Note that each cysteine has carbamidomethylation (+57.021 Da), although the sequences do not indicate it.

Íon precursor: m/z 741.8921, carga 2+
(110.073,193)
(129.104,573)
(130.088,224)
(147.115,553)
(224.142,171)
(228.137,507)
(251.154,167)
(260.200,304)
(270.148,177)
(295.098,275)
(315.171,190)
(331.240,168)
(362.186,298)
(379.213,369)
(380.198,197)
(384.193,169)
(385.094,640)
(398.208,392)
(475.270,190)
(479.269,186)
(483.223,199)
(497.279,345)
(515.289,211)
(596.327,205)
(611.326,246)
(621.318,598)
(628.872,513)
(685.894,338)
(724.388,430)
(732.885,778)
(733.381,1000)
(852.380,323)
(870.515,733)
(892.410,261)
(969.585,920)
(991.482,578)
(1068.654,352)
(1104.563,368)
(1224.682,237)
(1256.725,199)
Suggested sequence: QLHIVNTDAETGGK
Confidence in the match: probable, 90%
Modifications: none
Elemental formula: C62H103N19O23
Share of listed intensity explained: 42%
Backbone bonds with an ion: 5 of 13
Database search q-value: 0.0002
Precursor neutral mass: 1481.770 Da
Order not fixed by the main ion series: Q1-L2, N6-G13
Peak identities: 110.073 immonium H, 129.104 y1-18, 130.088 y1-17, 147.115 y1, 224.142 b2-18, 362.186 b3-17, 379.213 b3, 475.270 b4-17, 621.318 y12^2+, 732.885 precursor-18^2+, 733.381 precursor-17^2+, 892.410 y9, 991.482 y10, 1104.563 y11
Likely co-fragmented peptide: LNSTVVKPANEAIK, 2+, precursor 742.44. Ions: 228.137 b2, 260.200 y2, 315.171 b3, 331.240 y3, 515.289 b5, 870.515 y8, 969.585 y9, 1068.654 y10

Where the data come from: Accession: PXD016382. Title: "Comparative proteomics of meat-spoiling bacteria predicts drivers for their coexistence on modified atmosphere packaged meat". Recorded for this sample: material: bacterial cells; medium: meat simulation medium; time: exponential growth phase. Enzyme used for proteolysis: trypsin. The mass spectrometer used was Q Exactive HF-X, with HCD as the fragmentation method.